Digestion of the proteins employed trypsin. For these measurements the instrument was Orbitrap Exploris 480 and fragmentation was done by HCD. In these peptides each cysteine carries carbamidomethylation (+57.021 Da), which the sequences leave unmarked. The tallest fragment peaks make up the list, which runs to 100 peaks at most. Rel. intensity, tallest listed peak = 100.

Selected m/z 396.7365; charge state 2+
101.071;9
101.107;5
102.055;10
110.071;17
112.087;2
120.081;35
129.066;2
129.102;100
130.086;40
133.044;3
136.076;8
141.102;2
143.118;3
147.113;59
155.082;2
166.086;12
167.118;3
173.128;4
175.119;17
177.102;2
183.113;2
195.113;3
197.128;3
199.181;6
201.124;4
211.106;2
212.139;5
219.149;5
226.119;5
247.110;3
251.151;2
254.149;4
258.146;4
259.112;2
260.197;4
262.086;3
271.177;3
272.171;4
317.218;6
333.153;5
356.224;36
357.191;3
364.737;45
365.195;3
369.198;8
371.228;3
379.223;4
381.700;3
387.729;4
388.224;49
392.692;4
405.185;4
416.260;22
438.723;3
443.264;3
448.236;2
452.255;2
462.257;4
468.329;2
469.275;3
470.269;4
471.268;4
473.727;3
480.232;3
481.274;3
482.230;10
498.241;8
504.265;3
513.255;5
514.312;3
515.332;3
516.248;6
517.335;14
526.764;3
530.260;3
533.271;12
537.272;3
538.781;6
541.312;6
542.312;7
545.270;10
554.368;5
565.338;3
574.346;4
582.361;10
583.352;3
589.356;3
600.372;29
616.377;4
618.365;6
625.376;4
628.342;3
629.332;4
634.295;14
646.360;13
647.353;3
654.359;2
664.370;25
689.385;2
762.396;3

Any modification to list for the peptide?
Yes, report oxidation on M2.

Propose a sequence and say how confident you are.
KM[Oxidation]SLGIK (99%)

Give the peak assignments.
101.107 is a1, 129.102 is y1-H2O, 130.086 is y1-NH3, 147.113 is y1, 212.139 is b2-CH4SO, 258.146 is int. SLG, 259.112 is b2-NH3, 260.197 is y2, 317.218 is y3, 364.737 is precursor-CH4SO 2+, 371.228 is int. SLGI, 387.729 is precursor-H2O 2+, 388.224 is precursor-NH3 2+, 469.275 is b5-CH4SO, 516.248 is b5-NH3, 517.335 is y5, 533.271 is b5, 582.361 is b6-CH4SO, 600.372 is y6-CH4SO, 618.365 is a6, 629.332 is b6-NH3, 646.360 is b6, 664.370 is y6

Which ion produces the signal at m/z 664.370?
m/z 664.370 = y6; the last 6 residues (MSLGIK), charge 1+.

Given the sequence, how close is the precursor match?
The calculated value is m/z 396.7360, and the resulting error is +1.2 ppm.